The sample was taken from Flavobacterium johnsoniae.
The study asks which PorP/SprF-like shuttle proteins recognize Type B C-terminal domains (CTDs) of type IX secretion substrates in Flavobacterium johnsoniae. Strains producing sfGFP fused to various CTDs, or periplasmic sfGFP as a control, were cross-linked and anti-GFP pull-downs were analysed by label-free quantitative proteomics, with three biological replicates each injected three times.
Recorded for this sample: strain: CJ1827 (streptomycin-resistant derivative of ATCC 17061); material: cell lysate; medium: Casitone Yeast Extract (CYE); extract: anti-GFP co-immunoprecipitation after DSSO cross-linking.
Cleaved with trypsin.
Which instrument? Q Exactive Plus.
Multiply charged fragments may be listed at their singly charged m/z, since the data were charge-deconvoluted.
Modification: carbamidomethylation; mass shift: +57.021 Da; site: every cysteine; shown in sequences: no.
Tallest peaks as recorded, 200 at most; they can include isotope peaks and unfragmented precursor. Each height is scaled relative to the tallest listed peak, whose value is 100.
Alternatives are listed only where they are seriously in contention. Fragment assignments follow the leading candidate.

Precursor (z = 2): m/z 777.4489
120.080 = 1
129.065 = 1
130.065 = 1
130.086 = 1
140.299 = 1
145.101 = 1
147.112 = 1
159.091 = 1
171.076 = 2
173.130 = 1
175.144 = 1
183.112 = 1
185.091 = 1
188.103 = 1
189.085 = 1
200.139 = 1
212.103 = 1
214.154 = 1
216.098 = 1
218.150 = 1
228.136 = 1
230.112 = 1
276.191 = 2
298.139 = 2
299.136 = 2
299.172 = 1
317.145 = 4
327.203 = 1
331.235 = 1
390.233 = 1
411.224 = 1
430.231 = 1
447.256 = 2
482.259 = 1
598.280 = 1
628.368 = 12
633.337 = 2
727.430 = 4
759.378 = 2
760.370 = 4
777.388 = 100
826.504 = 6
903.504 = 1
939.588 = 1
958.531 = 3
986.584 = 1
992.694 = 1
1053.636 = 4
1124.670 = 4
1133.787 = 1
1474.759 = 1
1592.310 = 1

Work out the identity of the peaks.
  147.112 y1
  218.150 y2
  331.235 y3
  628.368 y6
  727.430 y7
  826.504 y8
  939.588 y9
  1053.636 y10
  1124.670 y11
  189.085 b2
  317.145 b3
  430.231 b4
  130.086 y1-NH3
  200.139 y2-H2O
  171.076 b2-H2O
  299.136 b3-H2O
  598.280 b6-NH3
  212.103 int. TQ-H2O
  228.136 int. NI
  230.112 int. TQ
  298.139 int. PAE
  299.172 int. IAN
  327.203 int. NIV
  411.224 int. PAEI
  482.259 int. PAEIA

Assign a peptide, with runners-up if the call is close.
{"STQIANIVVPAEIAK": 0.99}